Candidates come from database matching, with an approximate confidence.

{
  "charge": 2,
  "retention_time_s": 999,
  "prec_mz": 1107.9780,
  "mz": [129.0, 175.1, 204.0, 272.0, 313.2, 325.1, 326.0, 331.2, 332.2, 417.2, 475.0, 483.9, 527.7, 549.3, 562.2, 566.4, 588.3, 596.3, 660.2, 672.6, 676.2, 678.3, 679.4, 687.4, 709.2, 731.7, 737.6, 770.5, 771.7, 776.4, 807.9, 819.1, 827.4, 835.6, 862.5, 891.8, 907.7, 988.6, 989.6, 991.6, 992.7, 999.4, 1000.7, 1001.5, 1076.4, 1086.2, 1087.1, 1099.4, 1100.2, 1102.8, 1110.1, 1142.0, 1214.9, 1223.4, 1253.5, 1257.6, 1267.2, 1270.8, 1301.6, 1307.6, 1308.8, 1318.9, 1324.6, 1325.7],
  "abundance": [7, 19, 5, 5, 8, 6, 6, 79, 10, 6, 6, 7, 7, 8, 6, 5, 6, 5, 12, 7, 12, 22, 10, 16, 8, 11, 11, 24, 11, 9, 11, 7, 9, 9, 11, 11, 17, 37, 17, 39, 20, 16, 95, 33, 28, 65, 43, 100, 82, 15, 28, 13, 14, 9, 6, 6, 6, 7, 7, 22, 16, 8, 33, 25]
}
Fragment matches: 331.2 [y2] | 549.3 [y4] | 678.3 [y5] | 770.5 [y12^2] | 827.4 [y13^2] | 562.2 [b6] | 676.2 [b7] | 1000.7 [b10] | 313.2 [y2-H2O] | 660.2 [y5-H2O] | 776.4 [y6-NH3] | 272.0 [b3-H2O] | 175.1 [y1 or a2] | 1099.4 [parent-H2O^2] | 679.4 [y5 isotope] | 1001.5 [b10 isotope]
First choice: TTSSANNPNLMYQDECDRR 90%
Modified residues: none; Monoisotopic mass: 2213.9430 Da; Share of listed intensity explained: 37%; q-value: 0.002

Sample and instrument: Sampled organism(s): Mus musculus. The sample: strain: TX1072 female embryonic stem cell line or derived clone; material: embryonic stem cell nuclear extract; extract: anti-FLAG immunoprecipitation, on-bead digest. Enzyme: trypsin. Peptides were fragmented with HCD and the spectra were recorded on Orbitrap Fusion. The fragment scans are low resolution (about ±0.5 m/z).